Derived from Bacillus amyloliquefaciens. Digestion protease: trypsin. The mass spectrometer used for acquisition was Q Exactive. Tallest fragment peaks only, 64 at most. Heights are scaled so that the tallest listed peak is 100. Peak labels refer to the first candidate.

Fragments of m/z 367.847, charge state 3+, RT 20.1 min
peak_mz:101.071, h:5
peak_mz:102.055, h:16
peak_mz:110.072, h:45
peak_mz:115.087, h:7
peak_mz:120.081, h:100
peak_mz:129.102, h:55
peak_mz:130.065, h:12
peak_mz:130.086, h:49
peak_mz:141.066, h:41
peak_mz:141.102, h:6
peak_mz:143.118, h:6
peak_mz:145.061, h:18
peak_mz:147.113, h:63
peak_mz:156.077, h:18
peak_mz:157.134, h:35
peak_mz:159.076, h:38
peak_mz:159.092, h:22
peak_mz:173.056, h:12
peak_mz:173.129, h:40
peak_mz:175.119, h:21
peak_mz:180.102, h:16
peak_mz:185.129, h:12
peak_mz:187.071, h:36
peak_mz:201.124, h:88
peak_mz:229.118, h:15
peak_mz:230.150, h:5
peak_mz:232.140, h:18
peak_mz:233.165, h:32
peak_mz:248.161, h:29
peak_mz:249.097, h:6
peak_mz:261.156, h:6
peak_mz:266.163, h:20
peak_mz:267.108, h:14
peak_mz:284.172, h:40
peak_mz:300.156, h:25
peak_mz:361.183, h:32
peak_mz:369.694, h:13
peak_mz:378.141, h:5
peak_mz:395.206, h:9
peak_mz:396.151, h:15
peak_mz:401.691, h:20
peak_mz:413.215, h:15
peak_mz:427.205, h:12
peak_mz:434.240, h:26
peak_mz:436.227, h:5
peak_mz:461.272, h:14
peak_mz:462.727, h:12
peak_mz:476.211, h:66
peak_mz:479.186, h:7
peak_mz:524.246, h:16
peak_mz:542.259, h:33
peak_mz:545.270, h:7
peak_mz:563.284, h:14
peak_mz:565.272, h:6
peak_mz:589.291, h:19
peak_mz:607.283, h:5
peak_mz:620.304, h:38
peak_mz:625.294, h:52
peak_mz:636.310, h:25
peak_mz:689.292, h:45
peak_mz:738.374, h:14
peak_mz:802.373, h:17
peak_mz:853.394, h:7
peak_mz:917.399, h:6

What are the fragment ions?
147.113 → y1
284.172 → y2
413.215 → y3
542.259 → y4
689.292 → y5
802.373 → y6
401.691 → y6^2
917.399 → y7
185.129 → b2
300.156 → b3
129.102 → y1-H2O
130.086 → y1-NH3
266.163 → y2-H2O
395.206 → y3-H2O
524.246 → y4-H2O
625.294 → y5-CH4SO
738.374 → y6-CH4SO
369.694 → y6-CH4SO^2
157.134 → a2
378.141 → int(EEH-H2O)
396.151 → int(EEH)
102.055 → immonium E
110.072 → immonium H

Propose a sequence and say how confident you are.
LADLM(ox)EEHK
Estimated confidence: 99%
Also possible: none